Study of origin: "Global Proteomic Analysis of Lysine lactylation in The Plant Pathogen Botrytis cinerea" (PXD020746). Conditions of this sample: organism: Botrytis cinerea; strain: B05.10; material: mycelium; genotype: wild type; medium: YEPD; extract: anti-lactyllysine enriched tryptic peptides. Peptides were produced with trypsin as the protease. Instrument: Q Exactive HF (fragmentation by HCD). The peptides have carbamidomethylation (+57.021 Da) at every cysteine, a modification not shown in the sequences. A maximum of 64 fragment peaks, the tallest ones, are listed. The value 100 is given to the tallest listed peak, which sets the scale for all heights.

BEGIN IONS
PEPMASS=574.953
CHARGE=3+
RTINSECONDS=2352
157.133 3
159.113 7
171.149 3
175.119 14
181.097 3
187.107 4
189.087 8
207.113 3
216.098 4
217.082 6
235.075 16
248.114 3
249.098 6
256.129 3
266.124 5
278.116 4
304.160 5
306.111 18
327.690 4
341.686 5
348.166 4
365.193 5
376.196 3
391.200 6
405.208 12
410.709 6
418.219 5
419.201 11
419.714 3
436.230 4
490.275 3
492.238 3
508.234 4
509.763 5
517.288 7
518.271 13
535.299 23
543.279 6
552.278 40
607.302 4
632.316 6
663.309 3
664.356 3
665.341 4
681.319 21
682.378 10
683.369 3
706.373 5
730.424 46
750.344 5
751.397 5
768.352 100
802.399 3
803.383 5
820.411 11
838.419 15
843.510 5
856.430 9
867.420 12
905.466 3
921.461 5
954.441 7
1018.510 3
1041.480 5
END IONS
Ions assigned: 768.352 (y6); 552.278 (y4); 535.299 (b5); 681.319 (y5); 838.419 (b8-H2O); 175.119 (y1); 518.271 (b5-NH3); 405.208 (y3); 867.420 (y7); 419.201 (b4-NH3); 856.430 (b8); 189.087 (SE-CO internal); 517.288 (b5-H2O); 159.113 (SV-CO internal); 249.098 (b2-NH3); 217.082 (SE internal); 341.686 (b6++); 266.124 (b2); 1041.480 (y9); 365.193 (b3); 304.160 (y2); 750.344 (y6-H2O); 418.219 (b4-H2O); 187.107 (SV internal); 436.230 (b4); 348.166 (b3-NH3); 665.341 (b6-NH3); 419.714 (b8-H2O++); 663.309 (y5-H2O); 248.114 (b2-H2O); 664.356 (b6-H2O); 376.196 (b7-H2O++)
Proposed peptides:
#1 QHVAVFSSVSEFTER, probability 0.99
Modified residues: none
Calculated mass: 1721.8373 Da
Neutral mass: 1721.837 Da